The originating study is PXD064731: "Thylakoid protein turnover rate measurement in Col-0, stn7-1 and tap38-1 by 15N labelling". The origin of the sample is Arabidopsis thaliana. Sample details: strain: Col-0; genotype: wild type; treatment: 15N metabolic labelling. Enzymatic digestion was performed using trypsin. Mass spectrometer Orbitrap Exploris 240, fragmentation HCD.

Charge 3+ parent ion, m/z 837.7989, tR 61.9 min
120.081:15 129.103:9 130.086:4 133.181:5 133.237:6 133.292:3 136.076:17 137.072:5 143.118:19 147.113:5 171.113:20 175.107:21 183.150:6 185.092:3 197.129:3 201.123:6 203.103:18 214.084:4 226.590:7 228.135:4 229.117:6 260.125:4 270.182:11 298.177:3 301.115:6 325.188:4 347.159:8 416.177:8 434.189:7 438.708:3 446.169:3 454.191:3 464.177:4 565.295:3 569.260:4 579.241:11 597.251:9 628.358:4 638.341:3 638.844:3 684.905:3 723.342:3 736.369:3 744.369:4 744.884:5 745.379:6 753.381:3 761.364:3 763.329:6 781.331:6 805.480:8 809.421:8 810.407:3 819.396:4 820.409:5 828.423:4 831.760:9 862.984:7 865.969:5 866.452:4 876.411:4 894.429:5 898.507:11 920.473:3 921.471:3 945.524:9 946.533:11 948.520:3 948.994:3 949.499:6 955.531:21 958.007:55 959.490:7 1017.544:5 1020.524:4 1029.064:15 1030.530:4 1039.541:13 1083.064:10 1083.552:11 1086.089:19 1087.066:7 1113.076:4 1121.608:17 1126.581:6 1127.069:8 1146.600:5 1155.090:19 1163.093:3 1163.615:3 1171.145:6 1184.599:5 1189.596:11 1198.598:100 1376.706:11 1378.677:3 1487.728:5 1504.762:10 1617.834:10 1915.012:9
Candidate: AVVANFNADQLLTERPQVSALVR
Est. probability: 0.90
Calculated monoisotopic mass: 2510.3605 Da | Explained intensity: 23% | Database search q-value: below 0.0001 | Stretches of unproven order: A1-V2, Q10-L11, T13-R23
Explained peaks: 120.081 [imm. F], 143.118 [a2], 171.113 [b2], 270.182 [b3], 301.115 [internal NAD], 325.188 [internal PQV], 628.358 [y11^2+], 684.905 [y12^2+], 805.480 [y14^2+], 862.984 [y15^2+], 898.507 [y16^2+], 946.533 [y17-18^2+], 955.531 [y17^2+], 1029.064 [y18^2+], 1086.089 [y19^2+], 1121.608 [y20^2+], 1171.145 [y21^2+]